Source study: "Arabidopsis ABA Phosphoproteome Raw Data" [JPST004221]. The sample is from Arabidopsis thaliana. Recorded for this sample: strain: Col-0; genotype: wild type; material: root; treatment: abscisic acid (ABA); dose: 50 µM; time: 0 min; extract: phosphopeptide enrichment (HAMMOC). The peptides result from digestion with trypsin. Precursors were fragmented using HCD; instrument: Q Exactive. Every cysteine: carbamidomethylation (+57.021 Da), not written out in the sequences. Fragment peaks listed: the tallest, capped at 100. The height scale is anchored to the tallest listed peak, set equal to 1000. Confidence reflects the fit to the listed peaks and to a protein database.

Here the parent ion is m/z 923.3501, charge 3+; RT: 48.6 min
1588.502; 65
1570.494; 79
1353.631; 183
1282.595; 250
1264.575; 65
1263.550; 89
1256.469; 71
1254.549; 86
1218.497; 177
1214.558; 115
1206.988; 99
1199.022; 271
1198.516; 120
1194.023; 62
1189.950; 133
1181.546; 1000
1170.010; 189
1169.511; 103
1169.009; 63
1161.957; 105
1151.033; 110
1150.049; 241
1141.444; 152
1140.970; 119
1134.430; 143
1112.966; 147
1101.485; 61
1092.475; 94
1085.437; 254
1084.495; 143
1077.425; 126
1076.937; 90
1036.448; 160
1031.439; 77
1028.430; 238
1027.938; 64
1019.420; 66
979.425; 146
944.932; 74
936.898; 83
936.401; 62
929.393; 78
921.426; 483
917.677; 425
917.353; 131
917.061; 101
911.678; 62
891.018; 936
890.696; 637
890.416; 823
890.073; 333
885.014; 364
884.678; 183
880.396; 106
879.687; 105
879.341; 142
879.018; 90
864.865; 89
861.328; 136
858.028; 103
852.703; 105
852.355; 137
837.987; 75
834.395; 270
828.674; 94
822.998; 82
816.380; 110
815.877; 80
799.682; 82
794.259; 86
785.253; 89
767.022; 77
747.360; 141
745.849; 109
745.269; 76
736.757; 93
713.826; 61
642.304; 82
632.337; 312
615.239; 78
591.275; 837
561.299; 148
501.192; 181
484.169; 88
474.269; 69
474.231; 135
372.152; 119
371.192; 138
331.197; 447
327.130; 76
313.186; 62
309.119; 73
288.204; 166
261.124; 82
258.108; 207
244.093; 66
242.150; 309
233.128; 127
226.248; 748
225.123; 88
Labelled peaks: 288.204 [y2 +IR] | 474.269 [y4 +GE] | 561.299 [y5 +S] | 632.337 [y6 +A] | 747.360 [y7 +D] | 834.395 [y8 +S] | 921.426 [y9 +S] | 1084.495 [y10 +Y] | 1181.546 [y11 +P] | 591.275 [y11 2+] | 1282.595 [y12 +T] | 1353.631 [y13 +A] | 745.849 [y14 2+ +H] | 864.865 [y16 2+ +S(ph)A] | 929.393 [y17 2+ +E] | 1134.430 [y20 2+ +NS(ph)E] | 861.328 [y23 3+ +ANE] | 258.108 [b3 +ADA] | 372.152 [b4 +N] | 501.192 [b5 +E] | 615.239 [b6 +N] | 794.259 [b14 2+] | 816.380 [y8-H2O] | 1264.575 [y12-H2O] | 815.877 [y16-H3PO4 2+] | 880.396 [y17-H3PO4 2+] | 944.932 [y18-H3PO4 2+] | 1028.430 [y19-H3PO4 2+] | 1085.437 [y20-H3PO4 2+] | 1189.950 [y21-H2O 2+] | 1206.988 [y22-H3PO4 2+] | 484.169 [b5-NH3] | 1570.494 [b14-NH3] | 745.269 [b14-H3PO4 2+] | 785.253 [b14-H2O 2+] | 890.696 [precursor-H3PO4 3+] | 917.353 [precursor-H2O 3+] | 917.677 [precursor-NH3 3+] | 233.128 [int(PY-CO)] | 244.093 [int(NE)] | 261.124 [int(PY)]
Peptide: ADANENS(ph)EES(ph)AHATPYSSDASGEIR
Probability correct: 99%
Close rivals: -
PTMs: phosphorylation on S7 and phosphorylation on S10
Formula: C104H160N32O53P2
Monoisotopic mass: 2767.0284 Da
Mass error: +0.0 ppm
Explained intensity: 46%
Bond coverage: 19 of 24
Neutral mass: 2767.028 Da
Order not shown by the fragments: A1-D2, S7-E8, S10-A11, G22-E23, I24-R25